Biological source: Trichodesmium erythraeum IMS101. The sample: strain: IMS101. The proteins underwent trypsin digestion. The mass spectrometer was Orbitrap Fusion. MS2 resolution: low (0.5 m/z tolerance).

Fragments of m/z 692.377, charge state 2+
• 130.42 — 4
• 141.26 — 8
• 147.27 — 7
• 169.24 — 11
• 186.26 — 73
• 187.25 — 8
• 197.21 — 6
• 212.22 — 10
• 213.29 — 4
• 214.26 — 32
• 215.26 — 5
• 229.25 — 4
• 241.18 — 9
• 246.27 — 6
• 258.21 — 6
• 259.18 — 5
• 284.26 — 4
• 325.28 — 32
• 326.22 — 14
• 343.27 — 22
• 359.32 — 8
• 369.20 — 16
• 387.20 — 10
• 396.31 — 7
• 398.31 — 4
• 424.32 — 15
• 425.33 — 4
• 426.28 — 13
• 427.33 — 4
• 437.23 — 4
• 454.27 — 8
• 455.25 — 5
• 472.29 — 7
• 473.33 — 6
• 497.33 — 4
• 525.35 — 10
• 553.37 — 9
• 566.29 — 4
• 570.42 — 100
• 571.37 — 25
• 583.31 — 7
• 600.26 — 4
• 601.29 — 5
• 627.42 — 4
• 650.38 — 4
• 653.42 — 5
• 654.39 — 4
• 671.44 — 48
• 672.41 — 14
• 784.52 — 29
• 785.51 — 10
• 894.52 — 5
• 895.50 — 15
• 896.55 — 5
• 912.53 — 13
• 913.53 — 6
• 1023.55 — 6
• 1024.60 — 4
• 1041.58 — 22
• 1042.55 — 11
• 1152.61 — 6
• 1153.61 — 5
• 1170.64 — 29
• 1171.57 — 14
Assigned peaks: 147.27 y1; 246.27 y2; 359.32 y3; 473.33 y4; 570.42 y5; 671.44 y6; 784.52 y7; 912.53 y8; 1041.58 y9; 1170.64 y10; 214.26 b2; 343.27 b3; 472.29 b4; 600.26 b5; 229.25 y2-NH3; 553.37 y5-NH3; 653.42 y6-H2O; 895.50 y8-NH3; 1023.55 y9-H2O; 1152.61 y10-H2O; 197.21 b2-NH3; 325.28 b3-H2O; 454.27 b4-H2O; 583.31 b5-NH3; 186.26 a2; 571.37 y5 isotope; 672.41 y6 isotope; 785.51 y7 isotope; 896.55 y8-NH3 isotope; 913.53 y8 isotope; 1042.55 y9 isotope; 1171.57 y10 isotope
Possible identities: {"NVEEQITPNLVK": "very high"}
Chemical formula: C60H102N16O21; Calculated monoisotopic mass: 1382.7405 Da; Share of listed intensity explained: 73%; Bond coverage: 10 of 11; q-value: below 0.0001; Protein match: Enolase (eno, Q110V4); Residues: 71-82; Species: Trichodesmium erythraeum; Measured neutral mass: 1382.739 Da; Order not fixed by the main ion series: N1-V2